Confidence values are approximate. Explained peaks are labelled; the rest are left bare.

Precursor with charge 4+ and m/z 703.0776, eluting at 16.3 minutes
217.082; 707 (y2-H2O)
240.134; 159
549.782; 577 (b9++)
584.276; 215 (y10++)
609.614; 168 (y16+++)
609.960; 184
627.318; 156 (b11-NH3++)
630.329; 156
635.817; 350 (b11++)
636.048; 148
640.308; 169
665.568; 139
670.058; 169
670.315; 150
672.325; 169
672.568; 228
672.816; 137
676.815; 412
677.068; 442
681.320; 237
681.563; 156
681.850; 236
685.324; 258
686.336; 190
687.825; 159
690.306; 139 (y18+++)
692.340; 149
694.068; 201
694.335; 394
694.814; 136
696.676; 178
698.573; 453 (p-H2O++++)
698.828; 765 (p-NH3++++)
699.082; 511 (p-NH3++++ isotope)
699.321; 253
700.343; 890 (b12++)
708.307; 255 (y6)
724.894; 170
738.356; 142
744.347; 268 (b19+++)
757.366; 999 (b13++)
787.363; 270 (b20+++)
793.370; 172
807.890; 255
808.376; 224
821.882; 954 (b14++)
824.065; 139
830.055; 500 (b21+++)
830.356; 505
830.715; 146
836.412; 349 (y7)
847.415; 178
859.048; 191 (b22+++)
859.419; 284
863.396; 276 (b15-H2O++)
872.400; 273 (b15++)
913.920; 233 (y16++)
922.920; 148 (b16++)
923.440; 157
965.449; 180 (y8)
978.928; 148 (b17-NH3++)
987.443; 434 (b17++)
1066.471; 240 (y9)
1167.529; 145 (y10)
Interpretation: LPSRRMQNDTAENETTEKEEKSES (99%)
Mods: none | Molecular formula: C111H185N35O48S | Monoisotopic mass: 2808.2832 Da | Precursor mass error: -0.7 ppm | Intensity explained: 59% | Bond coverage: 15 of 23 | Species: Homo sapiens | Observed mass: 2808.281 Da | Stretches of unproven order: L1-M6, Q7-N8, T10-A11, E23-S24

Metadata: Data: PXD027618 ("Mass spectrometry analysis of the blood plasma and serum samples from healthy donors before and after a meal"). This one is from Homo sapiens. Experimental condition: material: blood serum; clinical group: healthy; extract: endogenous peptides (below 10 kDa ultrafiltrate, C18 desalted). Take into account that no protease digestion was applied to these peptides. Acquired on Q Exactive HF.